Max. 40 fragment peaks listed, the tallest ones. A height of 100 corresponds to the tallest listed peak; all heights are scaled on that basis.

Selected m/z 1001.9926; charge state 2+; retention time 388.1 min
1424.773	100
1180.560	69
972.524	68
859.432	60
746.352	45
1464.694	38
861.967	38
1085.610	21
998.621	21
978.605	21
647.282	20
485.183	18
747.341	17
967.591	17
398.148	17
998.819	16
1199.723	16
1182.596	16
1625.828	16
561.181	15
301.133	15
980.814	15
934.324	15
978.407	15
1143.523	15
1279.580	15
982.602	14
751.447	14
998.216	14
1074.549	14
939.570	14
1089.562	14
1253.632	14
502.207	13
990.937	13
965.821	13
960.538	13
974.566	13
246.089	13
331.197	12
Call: GMGMN(deam)SPELLLLVENC(cam)PK, probability 70%; GMGMNSPELLLLVENC(cam)PK isolated at M+1, probability 20%
From protein: Symplekin (SYMPK, Q92797)
Peak labels (best match): y5 = 647.282; y6 = 746.352; y7 = 859.432; y8 = 972.524; y9 = 1085.610; y12 = 1424.773; b3 = 246.089; b6-H2O = 561.181

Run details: The sample originates from Homo sapiens. Recorded for this sample: material: cell lysate tryptic digest; method: 1D RP UHPLC-MS/MS, 600 min gradient. The protein sample was treated with trypsin for digestion. Fragment ions were generated by HCD.